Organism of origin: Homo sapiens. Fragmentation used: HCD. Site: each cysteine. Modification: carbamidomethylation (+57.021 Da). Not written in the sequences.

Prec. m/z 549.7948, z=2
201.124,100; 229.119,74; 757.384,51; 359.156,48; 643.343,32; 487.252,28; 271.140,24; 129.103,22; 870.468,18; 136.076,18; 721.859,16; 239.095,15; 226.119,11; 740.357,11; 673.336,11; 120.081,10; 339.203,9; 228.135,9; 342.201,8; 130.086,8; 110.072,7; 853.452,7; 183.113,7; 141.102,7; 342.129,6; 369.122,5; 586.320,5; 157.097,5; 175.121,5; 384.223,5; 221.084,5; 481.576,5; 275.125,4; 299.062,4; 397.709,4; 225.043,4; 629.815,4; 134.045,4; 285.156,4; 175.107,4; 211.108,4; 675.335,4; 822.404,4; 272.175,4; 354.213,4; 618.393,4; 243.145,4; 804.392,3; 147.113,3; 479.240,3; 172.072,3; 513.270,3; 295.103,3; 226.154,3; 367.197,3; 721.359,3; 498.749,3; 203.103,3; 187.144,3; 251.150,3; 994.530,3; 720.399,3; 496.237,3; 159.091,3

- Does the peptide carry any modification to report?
  No.

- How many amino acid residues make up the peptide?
  A total of 10 residues.

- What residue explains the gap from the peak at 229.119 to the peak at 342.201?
  The distance between the peaks is 113.082, which fits the residue mass of leucine or isoleucine (L/I), 113.084.

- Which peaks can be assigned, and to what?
  134.045: y_1, 359.156: y_3, 487.252: y_4, 586.320: y_5, 643.343: y_6, 757.384: y_7, 870.468: y_8, 229.119: b_2, 342.201: b_3, 513.270: b_5, 342.129: y_3-17, 740.357: y_7-17, 211.108: b_2-18, 496.237: b_5-17, 201.124: a_2, 129.103: internal GV-28, 157.097: internal GV, 172.072: internal NG, 226.119: internal PQ, 226.154: internal KP, 228.135: internal LN, 271.140: internal NGV, 285.156: internal LNG, 354.213: internal KPQ, 384.223: internal LNGV

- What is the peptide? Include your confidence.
  DLLNGVKPQD
P(correct): 0.99

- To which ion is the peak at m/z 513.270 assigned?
  The m/z 513.270 peak is b_5, meaning the first 5 residues (DLLNG), charge 1+.

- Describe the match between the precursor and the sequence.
  Since the calculated m/z is 549.7931, the error works out to +3.1 ppm.

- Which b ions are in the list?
  b2, b3 and b5.